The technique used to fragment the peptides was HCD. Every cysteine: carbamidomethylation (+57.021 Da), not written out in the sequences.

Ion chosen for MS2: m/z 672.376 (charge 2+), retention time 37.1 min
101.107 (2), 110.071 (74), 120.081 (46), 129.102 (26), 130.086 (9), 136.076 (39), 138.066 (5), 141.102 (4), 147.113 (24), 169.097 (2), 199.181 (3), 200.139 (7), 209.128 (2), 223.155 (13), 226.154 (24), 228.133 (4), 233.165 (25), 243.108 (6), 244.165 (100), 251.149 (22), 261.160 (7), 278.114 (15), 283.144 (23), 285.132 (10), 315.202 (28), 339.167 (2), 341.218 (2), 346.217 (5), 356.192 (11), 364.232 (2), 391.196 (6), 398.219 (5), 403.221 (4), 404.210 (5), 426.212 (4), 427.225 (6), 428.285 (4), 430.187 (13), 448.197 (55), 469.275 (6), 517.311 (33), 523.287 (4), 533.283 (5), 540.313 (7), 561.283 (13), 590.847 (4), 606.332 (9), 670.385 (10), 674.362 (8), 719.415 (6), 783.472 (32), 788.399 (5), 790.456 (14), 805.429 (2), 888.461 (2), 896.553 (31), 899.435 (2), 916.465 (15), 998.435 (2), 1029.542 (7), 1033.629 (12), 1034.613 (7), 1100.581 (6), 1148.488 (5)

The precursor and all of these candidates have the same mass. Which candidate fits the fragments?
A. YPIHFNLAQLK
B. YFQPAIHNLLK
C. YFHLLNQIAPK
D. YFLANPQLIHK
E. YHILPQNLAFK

YFHLLNQIAPK, option C. The counts of b and y ions that match are 2 for A, 4 for B, 17 for C, 4 for D and 2 for E.

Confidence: 0.99
What each peak is:
y(1) 147.113
y(2) 244.165
y(3) 315.202
y(4) 428.285
y(6) 670.385
y(7) 783.472
y(8) 896.553
y(9) 1033.629
y(9)++ 517.311
y(10)++ 590.847
b(3) 448.197
b(4) 561.283
b(5) 674.362
b(6) 788.399
b(7) 916.465
b(8) 1029.542
b(9) 1100.581
y(1)-H2O 129.102
y(1)-NH3 130.086
y(2)-H2O 226.154
b(3)-H2O 430.187
b(7)-NH3 899.435
a(2) 283.144
a(4) 533.283
int. AP-CO 141.102
int. AP 169.097
int. LN-CO 200.139
int. HL-CO 223.155
int. LN 228.133
int. NQ 243.108
int. HL 251.149
int. FH 285.132
int. LLN 341.218
int. LNQ 356.192
int. HLL 364.232
int. FHL 398.219
int. LLNQ 469.275
K immonium 101.107
H immonium 110.071
F immonium 120.081
Y immonium 136.076